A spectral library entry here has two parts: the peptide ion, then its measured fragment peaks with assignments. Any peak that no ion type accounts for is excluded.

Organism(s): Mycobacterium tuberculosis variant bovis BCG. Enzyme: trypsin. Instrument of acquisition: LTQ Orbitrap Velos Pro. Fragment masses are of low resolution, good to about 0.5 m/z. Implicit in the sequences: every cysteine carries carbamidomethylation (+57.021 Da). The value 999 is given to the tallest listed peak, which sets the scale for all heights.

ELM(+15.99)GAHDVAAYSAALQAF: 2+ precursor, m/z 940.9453
(365.17 77)(y3) (666.87 66)(b13^2) (702.38 228)(b14^2) (707.39 117)(y7) (758.99 239)(b15^2)
(823.07 471)(b16^2) (849.60 324)(b17-H2O^2) (858.59 999)(b17^2) (869.39 118)(b8) (870.42 139)(y8)
(1011.41 183)(b10) (1012.48 145)(y10) (1174.48 282)(b11) (1175.52 181)(b11 isotope) (1261.45 62)(b12)
(1314.60 70)(b13-H2O) (1332.55 101)(b13) (1333.61 74)(b13 isotope) (1403.56 190)(b14) (1404.62 98)(b14 isotope)
(1516.67 219)(b15) (1517.69 186)(b15 isotope)
Est. probability: 0.98